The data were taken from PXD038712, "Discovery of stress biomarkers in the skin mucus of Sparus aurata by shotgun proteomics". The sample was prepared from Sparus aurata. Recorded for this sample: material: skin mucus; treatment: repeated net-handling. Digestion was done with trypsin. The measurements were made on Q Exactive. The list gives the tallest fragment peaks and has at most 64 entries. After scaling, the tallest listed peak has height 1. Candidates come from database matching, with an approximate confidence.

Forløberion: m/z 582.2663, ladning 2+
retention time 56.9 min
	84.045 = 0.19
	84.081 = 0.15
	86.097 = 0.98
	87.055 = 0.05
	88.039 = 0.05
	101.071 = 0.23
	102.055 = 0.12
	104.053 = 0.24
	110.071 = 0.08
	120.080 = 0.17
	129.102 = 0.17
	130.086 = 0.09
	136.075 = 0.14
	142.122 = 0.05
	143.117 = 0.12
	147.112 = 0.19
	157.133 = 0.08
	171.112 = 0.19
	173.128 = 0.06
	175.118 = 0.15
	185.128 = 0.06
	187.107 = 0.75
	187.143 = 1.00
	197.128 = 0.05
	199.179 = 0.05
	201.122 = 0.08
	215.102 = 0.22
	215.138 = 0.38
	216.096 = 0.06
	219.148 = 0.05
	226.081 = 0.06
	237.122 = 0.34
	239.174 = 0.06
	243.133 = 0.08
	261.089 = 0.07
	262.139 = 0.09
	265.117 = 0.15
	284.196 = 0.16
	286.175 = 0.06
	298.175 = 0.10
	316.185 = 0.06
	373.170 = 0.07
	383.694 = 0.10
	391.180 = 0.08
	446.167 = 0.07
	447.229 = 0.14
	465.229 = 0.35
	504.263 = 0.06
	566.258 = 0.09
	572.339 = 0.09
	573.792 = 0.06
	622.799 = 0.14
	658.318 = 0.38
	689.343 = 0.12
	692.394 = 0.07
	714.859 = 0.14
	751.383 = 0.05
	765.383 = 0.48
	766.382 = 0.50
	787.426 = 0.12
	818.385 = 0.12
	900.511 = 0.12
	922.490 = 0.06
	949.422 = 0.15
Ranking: {"DVMENAIEDK": 0.99}
Elemental formula: C47H78N12O20S | Mass error: +0.4 ppm | Explained intensity: 36% | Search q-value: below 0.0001 | From protein: Syntaxin binding protein 2 (STXBP2, A0A671X9Q9) | Location: 506-515 | Taxon: Sparus aurata | Measured neutral mass: 1162.518 Da | Stretches of unproven order: D1-V2, N5-A6
Interpreted peaks:
m/z 86.097: L/I immonium
m/z 187.107: a2+
m/z 104.053: M immonium
m/z 215.102: b2+
m/z 84.045: E-H2O immonium
m/z 147.112: y1+
m/z 129.102: y1-H2O+
m/z 84.081: K-NH3 immonium
m/z 949.422: y8+
m/z 818.385: y7+
m/z 689.343: y6+
m/z 102.055: E immonium
m/z 130.086: y1-NH3+
m/z 262.139: y2+
m/z 391.180: y3+
m/z 373.170: y3-H2O+
m/z 446.167: MENA internal
m/z 504.263: y4+
m/z 88.039: a1+
m/z 87.055: N immonium